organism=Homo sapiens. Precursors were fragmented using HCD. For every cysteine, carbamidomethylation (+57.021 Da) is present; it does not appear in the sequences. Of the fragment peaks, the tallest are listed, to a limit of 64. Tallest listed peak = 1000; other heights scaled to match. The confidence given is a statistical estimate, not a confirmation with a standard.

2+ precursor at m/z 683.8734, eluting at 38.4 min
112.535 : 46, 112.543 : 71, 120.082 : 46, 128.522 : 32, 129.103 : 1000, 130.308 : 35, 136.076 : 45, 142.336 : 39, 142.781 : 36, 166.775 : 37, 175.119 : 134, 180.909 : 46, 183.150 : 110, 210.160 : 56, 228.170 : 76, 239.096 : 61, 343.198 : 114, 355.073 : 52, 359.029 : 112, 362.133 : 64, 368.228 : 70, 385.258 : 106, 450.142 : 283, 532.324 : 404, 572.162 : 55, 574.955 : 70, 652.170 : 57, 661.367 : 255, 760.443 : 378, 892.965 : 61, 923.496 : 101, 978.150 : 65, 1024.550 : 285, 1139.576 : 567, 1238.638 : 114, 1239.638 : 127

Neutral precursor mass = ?
It comes to 1365.732 Da, via (m/z − 1.00728) × 2.

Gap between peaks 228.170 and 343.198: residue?
Taking the difference yields 115.028, in agreement with aspartate (D), residue mass 115.027.

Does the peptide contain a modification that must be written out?
No modifications to list.

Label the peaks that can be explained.
175.12 (y1 +R) | 385.26 (y3 +PL) | 532.32 (y4 +F) | 661.37 (y5 +E) | 760.44 (y6 +V) | 923.50 (y7 +Y) | 1024.55 (y8 +T) | 1139.58 (y9 +D) | 1238.64 (y10 +V) | 228.17 (b2 +KV) | 343.20 (b3 +D) | 368.23 (y3-NH3) | 210.16 (b2-H2O) | 120.08 (immonium F) | 136.08 (immonium Y) | 1239.64 (y10 isotope)

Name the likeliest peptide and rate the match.
KVDTYVEFPLR
Certainty: 99%
Next best: none

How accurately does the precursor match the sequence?
Calculated m/z: 683.8719; error: +2.2 ppm.

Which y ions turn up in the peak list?
y1, y3, y4, y5, y6, y7, y8, y9 and y10.

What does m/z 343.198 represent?
m/z 343.198 is labelled b3, which refers to the first 3 residues (KVD), charge 1+.

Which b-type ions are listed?
b2 and b3.